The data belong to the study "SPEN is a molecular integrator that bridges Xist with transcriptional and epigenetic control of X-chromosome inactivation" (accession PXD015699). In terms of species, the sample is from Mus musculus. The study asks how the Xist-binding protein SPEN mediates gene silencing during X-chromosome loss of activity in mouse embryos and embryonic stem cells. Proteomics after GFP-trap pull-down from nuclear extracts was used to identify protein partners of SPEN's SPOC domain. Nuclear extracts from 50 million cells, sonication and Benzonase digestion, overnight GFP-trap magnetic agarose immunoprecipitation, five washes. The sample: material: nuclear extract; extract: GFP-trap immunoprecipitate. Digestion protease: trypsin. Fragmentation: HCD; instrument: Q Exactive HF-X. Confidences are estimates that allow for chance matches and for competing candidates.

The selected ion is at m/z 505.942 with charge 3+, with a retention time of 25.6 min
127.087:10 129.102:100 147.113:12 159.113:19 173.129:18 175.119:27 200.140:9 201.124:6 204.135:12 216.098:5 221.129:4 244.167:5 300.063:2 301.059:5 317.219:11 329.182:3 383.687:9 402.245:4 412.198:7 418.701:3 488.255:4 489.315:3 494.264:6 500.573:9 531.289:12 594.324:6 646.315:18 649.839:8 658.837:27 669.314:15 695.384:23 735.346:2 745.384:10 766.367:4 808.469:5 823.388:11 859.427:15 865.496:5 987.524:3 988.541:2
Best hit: AKESLKNVDENIR
Chance of being right: 99%
Could also be: none
Intensity explained: 26%
Bond coverage: 9 of 12
Protein's organism: Mus musculus
Residues whose order the peaks leave open: A1-K2, S4-L5, N11-I12
Annotation: 175.119 (y_1) | 646.315 (y_5) | 859.427 (y_7) | 531.289 (y_4) | 745.384 (y_6) | 200.140 (b_2) | 649.839 (y_11-H2O++) | 494.264 (y_8++) | 594.324 (y_10++) | 402.245 (y_3) | 329.182 (b_3) | 987.524 (y_8)